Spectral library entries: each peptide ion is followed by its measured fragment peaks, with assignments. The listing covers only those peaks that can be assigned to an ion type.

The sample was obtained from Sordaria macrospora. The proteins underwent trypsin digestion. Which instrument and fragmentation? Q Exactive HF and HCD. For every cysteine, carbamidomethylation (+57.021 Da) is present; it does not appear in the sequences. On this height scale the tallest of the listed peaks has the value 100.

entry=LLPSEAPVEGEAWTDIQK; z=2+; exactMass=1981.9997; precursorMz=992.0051
m/z        Intensität Zuordnung
199.18     16         a2
227.18     6          b2
258.15     6          y2-NH3
270.11     5          int. SEA-H2O
288.12     19         int. SEA
296.13     39         int. PSE-H2O
314.14     42         int. PSE
326.17     5          int. PVE
357.18     6          int. DIQ
385.17     64         int. PSEA
388.25     5          y3
503.28     7          y4
512.24     5          int. PVEGE
604.33     20         y5
790.41     14         y6
861.44     16         y7
1047.51    28         y9
1176.55    20         y10
1275.61    5          y11
1354.68    4          y12-H2O
1355.65    4          y12-NH3
1372.68    100        y12
1443.70    18         y13
1756.82    8          y16
1757.82    12         y16 13C
ID confidence: 0.99